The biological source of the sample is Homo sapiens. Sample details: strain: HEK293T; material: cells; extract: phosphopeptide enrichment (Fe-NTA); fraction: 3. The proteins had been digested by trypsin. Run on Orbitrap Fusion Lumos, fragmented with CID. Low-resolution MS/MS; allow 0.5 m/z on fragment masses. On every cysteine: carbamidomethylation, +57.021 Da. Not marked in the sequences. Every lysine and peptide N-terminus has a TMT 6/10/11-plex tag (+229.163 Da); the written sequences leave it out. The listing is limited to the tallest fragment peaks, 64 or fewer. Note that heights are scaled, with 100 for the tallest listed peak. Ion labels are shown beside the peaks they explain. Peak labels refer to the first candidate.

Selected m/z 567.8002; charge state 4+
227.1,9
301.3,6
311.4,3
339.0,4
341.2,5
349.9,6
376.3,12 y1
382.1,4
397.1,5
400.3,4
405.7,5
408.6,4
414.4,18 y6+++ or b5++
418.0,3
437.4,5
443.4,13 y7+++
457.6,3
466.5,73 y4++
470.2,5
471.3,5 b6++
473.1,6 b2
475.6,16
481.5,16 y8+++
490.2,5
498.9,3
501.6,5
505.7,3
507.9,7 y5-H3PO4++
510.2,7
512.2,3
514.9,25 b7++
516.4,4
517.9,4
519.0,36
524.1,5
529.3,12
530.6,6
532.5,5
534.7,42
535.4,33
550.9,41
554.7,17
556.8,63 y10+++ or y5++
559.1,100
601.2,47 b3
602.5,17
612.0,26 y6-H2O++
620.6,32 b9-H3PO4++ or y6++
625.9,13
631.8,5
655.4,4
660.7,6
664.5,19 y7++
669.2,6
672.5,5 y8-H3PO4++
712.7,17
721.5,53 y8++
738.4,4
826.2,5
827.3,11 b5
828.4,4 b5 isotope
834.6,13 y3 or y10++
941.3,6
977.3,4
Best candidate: ENQPENSQT(+79.97)PTKK
Assignment confidence: 75%
Other contenders: ENQPENS(+79.97)QTPTKK (confidence 25%)
Source protein: Cell division cycle protein 20 homolog (CDC20, Q12834) | Protein's organism: Homo sapiens